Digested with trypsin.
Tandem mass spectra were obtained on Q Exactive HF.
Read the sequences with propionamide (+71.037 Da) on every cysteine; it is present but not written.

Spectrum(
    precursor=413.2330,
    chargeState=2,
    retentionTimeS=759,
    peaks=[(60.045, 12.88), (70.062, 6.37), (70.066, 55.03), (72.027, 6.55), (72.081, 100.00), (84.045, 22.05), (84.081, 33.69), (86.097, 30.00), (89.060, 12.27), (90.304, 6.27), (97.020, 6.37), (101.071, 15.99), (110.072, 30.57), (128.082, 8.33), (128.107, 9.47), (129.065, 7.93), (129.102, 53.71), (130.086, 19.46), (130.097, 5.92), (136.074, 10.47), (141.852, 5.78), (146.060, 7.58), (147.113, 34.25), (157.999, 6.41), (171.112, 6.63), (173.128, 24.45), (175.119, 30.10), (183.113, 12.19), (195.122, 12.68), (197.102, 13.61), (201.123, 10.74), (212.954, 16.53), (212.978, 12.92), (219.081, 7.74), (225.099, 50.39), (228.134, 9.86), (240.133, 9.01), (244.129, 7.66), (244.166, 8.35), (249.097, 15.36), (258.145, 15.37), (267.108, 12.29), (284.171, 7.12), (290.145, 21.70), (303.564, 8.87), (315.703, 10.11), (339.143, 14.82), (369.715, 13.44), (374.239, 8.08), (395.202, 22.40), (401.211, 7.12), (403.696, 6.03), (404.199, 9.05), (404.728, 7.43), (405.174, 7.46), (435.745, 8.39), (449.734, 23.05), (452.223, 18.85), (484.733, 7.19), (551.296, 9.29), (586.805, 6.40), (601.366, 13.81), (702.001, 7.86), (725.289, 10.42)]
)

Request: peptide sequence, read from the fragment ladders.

The precursor ion (m/z 413.2330, charge 2+) has a neutral mass of 824.451 Da.

The y series goes from the C-terminus, and its starting value is water plus a proton (19.018):
y1 147.113: +128.095 = K
y3 374.239: +227.126 = a gap, perhaps A + R, or L/I + N, or Q + V
y5 601.366: +227.127 = a gap, perhaps A + R, or L/I + N, or Q + V
From the last y ion to the whole peptide (MH+): 224.09 = a gap, perhaps H + S

b fragments, read from the N-terminus, starting with one proton (1.007):
b2 225.099: +224.092 = a gap, perhaps H + S
b3 339.143: +114.044 = N
b4 452.223: +113.080 = L/I
b5 551.296: +99.073 = V
Last b -> MH+ - H2O (whole peptide): 256.15 = a gap, perhaps K + Q

Between the cleavages of b 551.296 and y 147.113, by the precursor mass: 128.06 = Q

These steps get as far as (224.092 Da)NLVQK, leaving the gaps open. L is written for L/I.

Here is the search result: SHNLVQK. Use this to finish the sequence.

SH weighs 224.091, for the gap of 224.092.
Its calculated mass is 824.450 Da, and the precursor gives 824.451.

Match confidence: 99%
Marked peaks: 147.11 (y1 +K), 374.24 (y3 +VQ), 244.17 (y4^2+ +L), 601.37 (y5 +N), 369.72 (y6^2+ +H), 225.10 (b2 +SH), 339.14 (b3 +N), 452.22 (b4 +L), 551.30 (b5 +V), 129.10 (y1-H2O), 130.09 (y1-NH3), 258.15 (y2-NH3), 60.05 (a1), 197.10 (a2), 72.08 (immonium V), 84.05 (immonium Q-NH3), 84.08 (immonium K-NH3), 86.10 (immonium L/I), 101.07 (immonium Q), 110.07 (immonium H)